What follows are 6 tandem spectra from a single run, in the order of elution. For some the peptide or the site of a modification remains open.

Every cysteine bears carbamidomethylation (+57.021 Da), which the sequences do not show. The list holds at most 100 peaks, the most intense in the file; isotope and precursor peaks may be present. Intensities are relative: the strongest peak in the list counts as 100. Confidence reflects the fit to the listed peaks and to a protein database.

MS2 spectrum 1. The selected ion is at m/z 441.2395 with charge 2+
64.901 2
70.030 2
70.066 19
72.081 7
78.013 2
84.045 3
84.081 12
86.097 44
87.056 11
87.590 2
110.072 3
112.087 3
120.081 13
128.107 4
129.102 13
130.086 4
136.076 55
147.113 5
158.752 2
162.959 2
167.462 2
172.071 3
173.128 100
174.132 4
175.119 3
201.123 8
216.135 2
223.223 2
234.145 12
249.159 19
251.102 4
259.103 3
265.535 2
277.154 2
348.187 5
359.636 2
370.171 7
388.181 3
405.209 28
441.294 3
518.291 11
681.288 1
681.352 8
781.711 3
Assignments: 173.13 a2, 136.08 immonium Y, 86.10 immonium L/I, 405.21 y4, 249.16 int(LY-CO), 129.10 y1-H2O, 84.08 immonium K-NH3, 234.15 y2, 87.06 immonium N, 518.29 y5, 681.35 y6, 201.12 b2, 348.19 y3, 147.11 y1, 130.09 y1-NH3, 174.13 a2 13C, 388.18 y4-NH3, 259.10 int(GNS), 172.07 int(GN), 277.15 int(LY), 216.14 y2-H2O
Best match: SLYIGNSK, secure
Error: -1.1 ppm; Precursor neutral mass: 880.464 Da

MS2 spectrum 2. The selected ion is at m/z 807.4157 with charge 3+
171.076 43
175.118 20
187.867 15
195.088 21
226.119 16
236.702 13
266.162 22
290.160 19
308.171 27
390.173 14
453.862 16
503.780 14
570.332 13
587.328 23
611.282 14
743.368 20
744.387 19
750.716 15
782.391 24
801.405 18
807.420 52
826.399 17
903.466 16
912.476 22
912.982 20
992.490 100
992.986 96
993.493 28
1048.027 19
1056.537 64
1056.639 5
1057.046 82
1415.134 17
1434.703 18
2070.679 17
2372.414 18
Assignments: 992.49 y17(2+), 992.99 y17(2+) 13C, 1057.05 y18(2+) 13C, 1056.54 y18(2+), 993.49 y17(2+) 13C2, 308.17 b3, 782.39 y14(2+), 587.33 y6, 912.48 y16(2+), 266.16 int(HK), 195.09 int(GH), 175.12 y1, 912.98 y16(2+) 13C, 743.37 b6, 290.16 b3-H2O, 1048.03 y18-NH3(2+), 801.41 precursor-NH3(3+), 903.47 y16-H2O(2+)
Best match: LGHKCFLLSRDFETQAAAQAR isolated at M+1, probable
Precursor neutral mass: 2419.225 Da (M+1 peak)

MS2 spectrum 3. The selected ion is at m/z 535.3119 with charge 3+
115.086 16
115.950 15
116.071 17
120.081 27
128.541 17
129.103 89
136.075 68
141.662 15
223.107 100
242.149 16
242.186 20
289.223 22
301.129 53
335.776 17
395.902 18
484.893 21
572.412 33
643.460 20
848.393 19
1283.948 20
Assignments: 223.11 a2, 129.10 y1-H2O, 136.08 immonium Y, 301.13 int(YH), 572.41 y5, 289.22 y2, 643.46 y6, 848.39 b7, 242.15 int(LAG)
Best match: SYYHPVTLAGILK[Methyl]K, uncertain
Precursor neutral mass: 1602.914 Da

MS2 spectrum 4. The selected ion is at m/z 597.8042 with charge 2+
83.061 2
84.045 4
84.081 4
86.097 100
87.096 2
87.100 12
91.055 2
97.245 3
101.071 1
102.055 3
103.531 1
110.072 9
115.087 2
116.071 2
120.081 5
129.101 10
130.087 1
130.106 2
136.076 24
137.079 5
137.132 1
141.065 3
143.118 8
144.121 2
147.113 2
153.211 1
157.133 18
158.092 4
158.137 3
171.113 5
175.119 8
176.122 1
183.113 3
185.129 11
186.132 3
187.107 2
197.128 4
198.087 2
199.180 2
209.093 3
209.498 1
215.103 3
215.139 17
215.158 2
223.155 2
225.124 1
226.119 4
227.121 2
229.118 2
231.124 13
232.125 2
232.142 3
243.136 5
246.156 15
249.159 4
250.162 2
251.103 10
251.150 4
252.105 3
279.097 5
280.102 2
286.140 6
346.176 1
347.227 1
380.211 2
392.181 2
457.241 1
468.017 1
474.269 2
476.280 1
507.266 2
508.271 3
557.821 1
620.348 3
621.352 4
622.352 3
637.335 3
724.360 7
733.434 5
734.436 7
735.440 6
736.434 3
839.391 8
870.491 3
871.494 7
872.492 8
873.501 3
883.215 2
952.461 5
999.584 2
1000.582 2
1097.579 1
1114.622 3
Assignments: none
Best match: unidentified
Precursor neutral mass: 1193.594 Da

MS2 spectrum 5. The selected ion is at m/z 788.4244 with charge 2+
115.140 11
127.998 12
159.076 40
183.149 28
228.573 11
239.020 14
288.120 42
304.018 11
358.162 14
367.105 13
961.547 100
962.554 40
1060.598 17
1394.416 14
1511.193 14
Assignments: 961.55 y8, 288.12 b3, 159.08 b2, 962.55 y8 13C, 1060.60 y9, 358.16 int(ELD)
Best match: SAELDVPIQSIFTR, probable
Error: +2.4 ppm; Precursor neutral mass: 1574.834 Da

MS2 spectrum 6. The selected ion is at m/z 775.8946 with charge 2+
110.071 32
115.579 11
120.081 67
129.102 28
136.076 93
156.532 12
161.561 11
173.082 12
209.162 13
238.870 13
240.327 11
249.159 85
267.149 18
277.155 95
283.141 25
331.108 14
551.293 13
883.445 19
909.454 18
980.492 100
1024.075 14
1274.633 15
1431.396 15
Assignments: 980.49 y9, 277.16 b2, 136.08 immonium Y, 249.16 a2, 120.08 immonium F, 283.14 int(PGQ), 883.45 y8, 1274.63 y11, 551.29 y5
Best match: IYFFPGQFAFSRA, probable
Error: +1.8 ppm; Precursor neutral mass: 1549.775 Da

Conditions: Biological source: Rattus rattus. Sample conditions: material: limb bone; extract: acid-insoluble guanidine hydrochloride extract. Enzyme: trypsin. Measurements were performed with Q Exactive HF as the instrument.